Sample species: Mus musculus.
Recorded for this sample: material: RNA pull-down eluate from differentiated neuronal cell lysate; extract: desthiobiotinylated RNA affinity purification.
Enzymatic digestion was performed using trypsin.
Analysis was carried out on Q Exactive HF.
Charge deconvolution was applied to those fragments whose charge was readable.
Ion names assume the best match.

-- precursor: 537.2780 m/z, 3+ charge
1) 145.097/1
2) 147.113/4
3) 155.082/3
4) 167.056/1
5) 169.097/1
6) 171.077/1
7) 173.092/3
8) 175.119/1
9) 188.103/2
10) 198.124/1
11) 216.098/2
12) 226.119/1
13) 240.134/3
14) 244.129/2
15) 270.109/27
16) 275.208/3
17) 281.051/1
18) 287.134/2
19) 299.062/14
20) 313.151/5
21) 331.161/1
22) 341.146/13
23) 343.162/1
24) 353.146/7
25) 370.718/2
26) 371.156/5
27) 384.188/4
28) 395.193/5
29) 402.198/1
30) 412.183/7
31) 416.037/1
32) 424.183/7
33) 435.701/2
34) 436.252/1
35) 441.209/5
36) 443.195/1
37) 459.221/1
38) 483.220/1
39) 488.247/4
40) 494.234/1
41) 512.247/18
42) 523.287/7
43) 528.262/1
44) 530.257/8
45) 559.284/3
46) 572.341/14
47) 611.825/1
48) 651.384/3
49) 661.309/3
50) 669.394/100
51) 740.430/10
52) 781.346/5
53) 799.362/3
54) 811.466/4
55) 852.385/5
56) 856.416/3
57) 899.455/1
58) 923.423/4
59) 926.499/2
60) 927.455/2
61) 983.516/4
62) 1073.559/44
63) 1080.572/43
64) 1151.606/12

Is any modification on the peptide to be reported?
No modifications to list.

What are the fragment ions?
y1+ +K 147.113; y2+ +K 275.208; y5+ +PAE 572.341; y6+ +P 669.394; y7+ +A 740.430; y7++ 370.718; y8+ +A 811.466; y9+ +D 926.499; y10+ +G 983.516; y11+ +P 1080.572; y12+ +A 1151.606; y13++ +A 611.825; b2+ +QS 216.098; b3+ +A 287.134; b5+ +TA 459.221; b6+ +A 530.257; b9+ +PGD 799.362; y6-H2O+ 651.384; b3-NH3+ 270.109; b4-NH3+ 371.156; b5-H2O+ 441.209; b6-H2O+ 512.247; b9-H2O+ 781.346; b10-H2O+ 852.385; b11-H2O+ 923.423; a2+ 188.103; internal-AT-CO 145.097; internal-PG 155.082; internal-AP 169.097; internal-AT 173.092; internal-APG 226.119; internal-AAP 240.134; internal-ATA 244.129; internal-SATA 331.161; internal-APGD 341.146; internal-PPAE 395.193; internal-PGDAA 412.183; internal-PPAEK 523.287

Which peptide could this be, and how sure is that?
QSATAAPGDAAPPAEKK
Probability correct: 99%
Other candidates: none in contention

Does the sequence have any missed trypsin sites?
Missed sites: 1, after K16.

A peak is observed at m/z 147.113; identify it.
That peak, m/z 147.113, is y1+: the last residue (K), charge 1+.